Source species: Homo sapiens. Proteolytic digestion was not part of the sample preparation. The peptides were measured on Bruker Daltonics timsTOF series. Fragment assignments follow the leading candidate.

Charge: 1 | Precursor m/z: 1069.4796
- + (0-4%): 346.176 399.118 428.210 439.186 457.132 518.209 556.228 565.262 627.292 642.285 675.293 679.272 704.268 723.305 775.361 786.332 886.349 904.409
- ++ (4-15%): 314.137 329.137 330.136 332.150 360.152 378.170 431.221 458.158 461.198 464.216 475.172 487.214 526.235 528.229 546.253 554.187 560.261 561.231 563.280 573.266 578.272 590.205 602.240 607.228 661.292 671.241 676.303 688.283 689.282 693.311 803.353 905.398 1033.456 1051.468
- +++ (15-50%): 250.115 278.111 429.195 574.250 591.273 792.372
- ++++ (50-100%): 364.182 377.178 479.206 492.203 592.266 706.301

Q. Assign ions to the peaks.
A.
* 364.182 = y3 +PTF
* 479.206 = y4 +D
* 578.272 = y5 +V
* 693.311 = y6 +D
* 792.372 = y7 +V
* 278.111 = b2 +NY
* 377.178 = b3 +V
* 492.203 = b4 +D
* 591.273 = b5 +V
* 706.301 = b6 +D
* 803.353 = b7 +P
* 904.409 = b8 +T
* 346.176 = y3-H2O
* 461.198 = y4-H2O
* 560.261 = y5-H2O
* 675.293 = y6-H2O
* 475.172 = b4-NH3
* 573.266 = b5-H2O
* 574.250 = b5-NH3
* 688.283 = b6-H2O
* 689.282 = b6-NH3
* 786.332 = b7-NH3
* 250.115 = a2
* 464.216 = a4
* 563.280 = a5
* 775.361 = a7
* 1051.468 = precursor-H2O
* 314.137 = internal DPT
* 429.195 = internal VDVD

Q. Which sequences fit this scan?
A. NYVDVDPTF (prob. 99%)

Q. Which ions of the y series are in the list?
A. y3, y4, y5, y6 and y7.

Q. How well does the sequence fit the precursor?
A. The expected m/z is 1069.4837, making the error -3.8 ppm.

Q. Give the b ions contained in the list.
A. b2, b3, b4, b5, b6, b7 and b8.

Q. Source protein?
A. Pecanex-like protein 1 (PCNX1, Q96RV3), residues 1734 to 1742.